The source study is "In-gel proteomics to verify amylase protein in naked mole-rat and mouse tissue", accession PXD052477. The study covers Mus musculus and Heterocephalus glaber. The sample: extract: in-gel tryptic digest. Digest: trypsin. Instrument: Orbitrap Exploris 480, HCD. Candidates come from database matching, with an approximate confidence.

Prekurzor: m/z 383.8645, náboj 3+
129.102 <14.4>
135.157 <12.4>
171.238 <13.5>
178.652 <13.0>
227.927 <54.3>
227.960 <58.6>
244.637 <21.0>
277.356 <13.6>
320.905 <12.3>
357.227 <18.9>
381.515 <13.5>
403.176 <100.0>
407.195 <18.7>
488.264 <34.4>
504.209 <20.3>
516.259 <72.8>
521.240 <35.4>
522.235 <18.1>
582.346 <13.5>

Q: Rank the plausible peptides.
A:
1. MRDILNMEK | 0.99

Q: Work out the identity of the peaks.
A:
129.102 → y1-H2O
403.176 → b3
407.195 → y3
488.264 → a4
504.209 → y4-NH3
516.259 → b4
521.240 → y4

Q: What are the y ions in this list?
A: y3 and y4.

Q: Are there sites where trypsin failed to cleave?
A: The enzyme failed to cut after R2, giving a count of 1.

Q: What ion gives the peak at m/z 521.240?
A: m/z 521.240: y4, the last 4 residues (NMEK), charge 1+.